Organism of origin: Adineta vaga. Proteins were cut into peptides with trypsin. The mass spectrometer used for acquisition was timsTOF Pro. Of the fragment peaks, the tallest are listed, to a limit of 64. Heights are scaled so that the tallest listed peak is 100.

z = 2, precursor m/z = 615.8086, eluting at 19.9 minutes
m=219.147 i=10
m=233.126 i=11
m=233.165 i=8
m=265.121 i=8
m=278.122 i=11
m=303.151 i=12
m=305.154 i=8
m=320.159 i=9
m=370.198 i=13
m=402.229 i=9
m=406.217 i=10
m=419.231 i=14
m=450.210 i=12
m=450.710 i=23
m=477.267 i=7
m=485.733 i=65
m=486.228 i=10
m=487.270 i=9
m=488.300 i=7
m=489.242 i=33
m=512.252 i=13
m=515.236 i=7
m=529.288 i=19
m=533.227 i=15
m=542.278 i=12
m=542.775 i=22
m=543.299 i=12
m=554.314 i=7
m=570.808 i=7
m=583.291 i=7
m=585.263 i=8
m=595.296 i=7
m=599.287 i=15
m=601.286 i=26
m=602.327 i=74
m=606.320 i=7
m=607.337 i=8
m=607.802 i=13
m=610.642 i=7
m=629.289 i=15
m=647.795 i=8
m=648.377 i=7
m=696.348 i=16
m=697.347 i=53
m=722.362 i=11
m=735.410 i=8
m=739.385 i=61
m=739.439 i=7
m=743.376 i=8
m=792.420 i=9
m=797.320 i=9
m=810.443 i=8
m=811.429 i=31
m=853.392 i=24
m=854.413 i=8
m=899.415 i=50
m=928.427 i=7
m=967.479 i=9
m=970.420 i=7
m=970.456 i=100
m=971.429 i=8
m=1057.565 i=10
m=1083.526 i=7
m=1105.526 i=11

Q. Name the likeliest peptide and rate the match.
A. FIAC(+57.02)HLQEGR
Probability: 99%

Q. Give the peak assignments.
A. 233.17 [a2]; 370.20 [y6^2]; 450.21 [y7^2]; 485.73 [y8^2]; 489.24 [y4]; 542.28 [y9^2]; 602.33 [y5]; 629.29 [b5]; 722.36 [y6-NH3]; 739.39 [y6]; 899.42 [y7]; 970.46 [y8]; 1083.53 [y9]

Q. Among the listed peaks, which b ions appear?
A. b5.

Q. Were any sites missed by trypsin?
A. There are none.

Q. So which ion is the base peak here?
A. The peak at m/z 970.456 is the ion y8, which here means the last 8 residues (ACHLQEGR), charge 1+.

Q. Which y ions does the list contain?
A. y4, y5, y6, y7, y8 and y9.